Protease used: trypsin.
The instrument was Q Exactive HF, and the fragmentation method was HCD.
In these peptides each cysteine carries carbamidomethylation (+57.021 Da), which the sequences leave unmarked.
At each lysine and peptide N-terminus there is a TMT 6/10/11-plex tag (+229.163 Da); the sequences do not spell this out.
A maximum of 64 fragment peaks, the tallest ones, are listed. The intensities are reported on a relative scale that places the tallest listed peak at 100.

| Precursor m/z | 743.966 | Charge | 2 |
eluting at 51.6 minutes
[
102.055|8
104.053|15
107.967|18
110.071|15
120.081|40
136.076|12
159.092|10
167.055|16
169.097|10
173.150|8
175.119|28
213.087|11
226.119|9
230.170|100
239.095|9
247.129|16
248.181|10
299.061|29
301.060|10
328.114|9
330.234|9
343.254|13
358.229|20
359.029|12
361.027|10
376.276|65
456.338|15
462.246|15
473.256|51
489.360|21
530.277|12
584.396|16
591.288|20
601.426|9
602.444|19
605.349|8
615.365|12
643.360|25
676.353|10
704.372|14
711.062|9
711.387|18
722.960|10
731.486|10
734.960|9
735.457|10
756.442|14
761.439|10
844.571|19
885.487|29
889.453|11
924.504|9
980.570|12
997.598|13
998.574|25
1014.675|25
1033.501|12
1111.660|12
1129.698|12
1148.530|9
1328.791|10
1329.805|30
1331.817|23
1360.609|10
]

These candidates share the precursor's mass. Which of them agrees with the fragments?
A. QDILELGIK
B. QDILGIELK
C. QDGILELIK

C

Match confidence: firm
Assignments: y1 (376.276) | y2 (489.360) | y3 (602.444) | y4 (731.486) | y5 (844.571) | y7 (1014.675) | y8 (1129.698) | b1 (358.229) | b2 (473.256) | b3 (530.277) | b4 (643.360) | b5 (756.442) | b6 (885.487) | b7 (998.574) | b8 (1111.660) | a1 (330.234) | a4 (615.365) | prec-H2O++ (734.960) | prec-NH3++ (735.457) | E immonium (102.055) | cleaved tag (230.170)